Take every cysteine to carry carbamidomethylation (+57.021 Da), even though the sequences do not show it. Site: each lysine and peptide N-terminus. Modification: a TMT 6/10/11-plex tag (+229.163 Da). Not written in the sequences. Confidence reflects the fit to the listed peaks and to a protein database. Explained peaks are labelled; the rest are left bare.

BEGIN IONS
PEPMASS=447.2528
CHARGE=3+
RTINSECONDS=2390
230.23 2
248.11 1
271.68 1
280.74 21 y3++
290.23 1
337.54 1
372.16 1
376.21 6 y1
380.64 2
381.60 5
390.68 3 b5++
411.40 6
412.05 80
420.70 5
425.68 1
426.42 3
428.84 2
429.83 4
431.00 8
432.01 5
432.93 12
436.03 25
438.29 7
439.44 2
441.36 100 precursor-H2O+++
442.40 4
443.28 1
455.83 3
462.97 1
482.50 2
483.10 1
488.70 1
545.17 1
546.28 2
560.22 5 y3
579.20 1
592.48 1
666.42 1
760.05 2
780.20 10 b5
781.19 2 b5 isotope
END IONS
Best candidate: FMASNPSK [good] or FMSANPSK [speculative]
The evidence is split between these peptides.
Theoretical neutral mass: 1338.7372 Da
Bonds covered: 2 of 7
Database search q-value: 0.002
Order not shown by the fragments: F1-N5, P6-S7

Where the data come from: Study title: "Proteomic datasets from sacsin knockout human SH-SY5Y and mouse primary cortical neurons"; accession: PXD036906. organism=Mus musculus. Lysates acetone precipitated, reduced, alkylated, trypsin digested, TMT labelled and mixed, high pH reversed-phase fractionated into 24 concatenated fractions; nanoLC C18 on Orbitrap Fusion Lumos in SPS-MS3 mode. Digestion enzyme: trypsin. Dissociation method: CID. MS2 resolution: low (0.5 m/z tolerance).